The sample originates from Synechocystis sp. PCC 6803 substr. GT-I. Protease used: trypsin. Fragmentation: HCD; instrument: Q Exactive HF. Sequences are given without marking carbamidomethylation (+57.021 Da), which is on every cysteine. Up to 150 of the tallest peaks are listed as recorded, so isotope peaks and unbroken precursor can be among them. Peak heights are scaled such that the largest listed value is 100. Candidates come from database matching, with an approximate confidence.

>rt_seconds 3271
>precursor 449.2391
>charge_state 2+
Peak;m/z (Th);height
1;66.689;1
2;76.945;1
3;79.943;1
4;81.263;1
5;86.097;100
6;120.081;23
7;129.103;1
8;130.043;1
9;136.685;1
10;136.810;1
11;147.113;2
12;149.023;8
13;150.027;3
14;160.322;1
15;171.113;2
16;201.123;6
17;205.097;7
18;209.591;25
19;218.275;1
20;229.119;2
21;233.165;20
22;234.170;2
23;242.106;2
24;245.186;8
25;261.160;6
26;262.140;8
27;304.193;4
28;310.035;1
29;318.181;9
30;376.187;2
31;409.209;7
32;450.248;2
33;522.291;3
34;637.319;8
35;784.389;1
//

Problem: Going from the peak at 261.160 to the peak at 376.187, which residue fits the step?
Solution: The residue matching the gap of 115.027 is aspartate (D), residue mass 115.027.

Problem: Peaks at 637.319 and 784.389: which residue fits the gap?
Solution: It works out to 147.070, which fits phenylalanine (F) (residue mass 147.068).

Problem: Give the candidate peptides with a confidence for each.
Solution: LFDLFDK
Confidence: 0.99

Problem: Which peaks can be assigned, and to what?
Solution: 86.097 [imm. L/I]; 120.081 [imm. F]; 233.165 [a2+]; 637.319 [y5+]; 262.140 [y2+]; 409.209 [y3+]; 201.123 [internal-DL-CO]; 261.160 [b2+]; 522.291 [y4+]; 229.119 [internal-DL]; 376.187 [b3+]; 234.170 [a2+ 13C]; 147.113 [y1+]; 784.389 [y6+]; 129.103 [y1-H2O+]

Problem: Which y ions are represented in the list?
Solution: y1, y2, y3, y4, y5 and y6.